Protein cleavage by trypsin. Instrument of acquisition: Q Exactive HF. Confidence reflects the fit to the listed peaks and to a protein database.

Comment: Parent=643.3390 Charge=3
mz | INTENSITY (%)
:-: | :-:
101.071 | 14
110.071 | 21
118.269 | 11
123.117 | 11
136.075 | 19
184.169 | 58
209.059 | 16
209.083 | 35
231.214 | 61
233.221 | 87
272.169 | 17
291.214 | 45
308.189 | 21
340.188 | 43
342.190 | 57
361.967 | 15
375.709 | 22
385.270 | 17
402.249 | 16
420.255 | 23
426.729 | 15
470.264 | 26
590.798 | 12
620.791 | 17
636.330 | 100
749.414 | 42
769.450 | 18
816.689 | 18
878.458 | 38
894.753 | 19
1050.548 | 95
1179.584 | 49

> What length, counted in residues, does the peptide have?
13 residues.

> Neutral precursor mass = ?
Using (m/z − 1.00728) × 3, the mass is 1926.995 Da.

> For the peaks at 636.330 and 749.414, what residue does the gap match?
The spacing of 113.084 matches leucine or isoleucine (L/I), whose residue mass is 113.084.

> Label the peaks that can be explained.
{"y1 +K[+144.1021]": 291.214, "y2 +E": 420.255, "y4 +SE": 636.330, "y5 +L": 749.414, "y6 +E": 878.458, "b3++ +[+144.1021]-K[+144.1021]M[+15.9949]D": 340.188, "b4++ +A": 375.709, "b7 +TAQ": 1050.548, "b8 +E": 1179.584, "y2-H2O": 402.249, "Imm-Q": 101.071}

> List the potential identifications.
[+144.1021]-K[+144.1021]M[+15.9949]DATAQELSEEK[+144.1021] (99%)

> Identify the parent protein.
Malate dehydrogenase (TRITD_1Av1G097410, A0A9R0Q6T5, Triticum turgidum), residues 315 to 327; the same sequence is also encoded elsewhere (other genes: 5).